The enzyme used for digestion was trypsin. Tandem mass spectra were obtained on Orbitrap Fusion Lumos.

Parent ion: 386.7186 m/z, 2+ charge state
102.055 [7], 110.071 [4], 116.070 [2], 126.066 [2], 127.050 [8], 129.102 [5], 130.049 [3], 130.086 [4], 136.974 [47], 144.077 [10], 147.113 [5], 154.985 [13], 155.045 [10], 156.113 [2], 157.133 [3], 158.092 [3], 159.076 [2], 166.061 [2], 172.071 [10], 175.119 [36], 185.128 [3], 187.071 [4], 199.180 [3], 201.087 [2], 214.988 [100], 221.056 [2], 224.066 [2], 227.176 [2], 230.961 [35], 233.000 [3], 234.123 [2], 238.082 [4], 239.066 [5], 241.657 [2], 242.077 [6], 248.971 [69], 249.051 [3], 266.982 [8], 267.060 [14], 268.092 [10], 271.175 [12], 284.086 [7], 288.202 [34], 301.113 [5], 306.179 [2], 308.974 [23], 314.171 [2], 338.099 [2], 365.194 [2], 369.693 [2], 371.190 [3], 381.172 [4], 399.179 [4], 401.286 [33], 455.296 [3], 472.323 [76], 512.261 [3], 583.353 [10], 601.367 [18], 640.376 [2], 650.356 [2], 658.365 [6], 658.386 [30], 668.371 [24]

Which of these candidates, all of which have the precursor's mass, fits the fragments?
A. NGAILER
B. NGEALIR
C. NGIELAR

NGEALIR, listed as B.

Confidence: confident
Peak assignments: 102.055 Imm-E, 144.077 a2, 155.045 b2-NH3, 158.092 y1-NH3, 172.071 b2, 175.119 y1, 271.175 y2-NH3, 284.086 b3-NH3, 288.202 y2, 301.113 b3, 314.171 int. EAL, 371.190 int. GEAL, 401.286 y3, 455.296 y4-NH3, 472.323 y4, 583.353 y5-H2O, 601.367 y5, 640.376 y6-H2O, 658.386 y6